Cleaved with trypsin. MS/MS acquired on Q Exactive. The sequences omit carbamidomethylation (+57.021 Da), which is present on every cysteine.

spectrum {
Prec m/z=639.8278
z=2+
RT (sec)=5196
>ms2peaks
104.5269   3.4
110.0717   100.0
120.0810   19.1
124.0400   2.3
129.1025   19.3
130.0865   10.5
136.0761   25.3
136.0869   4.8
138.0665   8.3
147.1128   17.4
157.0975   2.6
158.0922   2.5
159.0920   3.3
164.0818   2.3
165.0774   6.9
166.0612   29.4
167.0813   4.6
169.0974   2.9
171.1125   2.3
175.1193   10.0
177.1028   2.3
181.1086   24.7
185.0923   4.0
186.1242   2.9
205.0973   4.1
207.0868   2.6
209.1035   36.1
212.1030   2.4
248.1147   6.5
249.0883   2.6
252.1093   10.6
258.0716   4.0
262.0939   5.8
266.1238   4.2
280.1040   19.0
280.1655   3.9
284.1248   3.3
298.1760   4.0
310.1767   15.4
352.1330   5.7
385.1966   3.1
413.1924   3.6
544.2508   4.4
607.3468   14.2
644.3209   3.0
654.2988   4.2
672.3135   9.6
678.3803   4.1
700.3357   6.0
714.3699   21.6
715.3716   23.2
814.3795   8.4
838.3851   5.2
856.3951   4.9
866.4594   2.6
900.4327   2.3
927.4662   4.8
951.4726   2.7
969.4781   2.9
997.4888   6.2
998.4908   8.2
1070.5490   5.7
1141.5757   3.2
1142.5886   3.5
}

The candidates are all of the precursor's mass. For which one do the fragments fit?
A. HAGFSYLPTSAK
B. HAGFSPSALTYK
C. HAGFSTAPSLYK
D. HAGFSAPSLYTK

C. b and y ions with a match: 7 for A, 9 for B, 13 for C and 7 for D.

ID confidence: 99%
Fragment matches:
110.0717 → Imm-H
120.0810 → Imm-F
129.1025 → y1-18
130.0865 → y1-17
136.0761 → Imm-Y
147.1128 → y1
157.0975 → internal PS-28
167.0813 → internal PS-18
169.0974 → internal AP
177.1028 → internal GF-28
181.1086 → a2
185.0923 → internal PS
205.0973 → internal GF
209.1035 → b2
248.1147 → b3-18
266.1238 → b3
280.1655 → internal PSL-18
298.1760 → internal PSL
310.1767 → y2
385.1966 → a4
413.1924 → b4
607.3468 → y5
654.2988 → b7-18
672.3135 → b7
678.3803 → y6
838.3851 → b9-18
856.3951 → b9
866.4594 → y8
951.4726 → b10-18
969.4781 → b10
1070.5490 → y10
1141.5757 → y11
1142.5886 → y11 isotope